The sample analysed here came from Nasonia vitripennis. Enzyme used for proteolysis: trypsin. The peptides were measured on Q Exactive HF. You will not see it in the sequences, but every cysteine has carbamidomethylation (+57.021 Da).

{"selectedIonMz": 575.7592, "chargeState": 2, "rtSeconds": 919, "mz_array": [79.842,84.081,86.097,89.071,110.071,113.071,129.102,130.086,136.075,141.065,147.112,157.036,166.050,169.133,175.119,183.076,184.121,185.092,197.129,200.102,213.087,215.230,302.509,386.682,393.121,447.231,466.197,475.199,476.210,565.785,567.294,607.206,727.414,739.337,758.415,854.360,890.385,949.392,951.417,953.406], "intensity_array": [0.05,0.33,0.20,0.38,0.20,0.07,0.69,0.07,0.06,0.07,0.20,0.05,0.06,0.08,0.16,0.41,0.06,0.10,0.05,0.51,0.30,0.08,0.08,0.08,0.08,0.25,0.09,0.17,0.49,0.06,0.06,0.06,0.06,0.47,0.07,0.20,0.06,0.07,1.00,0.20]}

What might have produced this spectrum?
AQPDYEGNTR
ID confidence: firm
Lower-ranked matches: none

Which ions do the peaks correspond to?
951.417 [y8], 200.102 [b2], 476.210 [y8^2], 739.337 [y6], 183.076 [b2-NH3], 213.087 [internal-PD], 447.231 [y4], 854.360 [y7], 175.119 [y1], 185.092 [internal-PD-CO], 136.075 [imm(Y)]

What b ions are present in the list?
b2.

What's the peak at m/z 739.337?
m/z 739.337 is identified as y6, representing the last 6 residues (YEGNTR), charge 1+.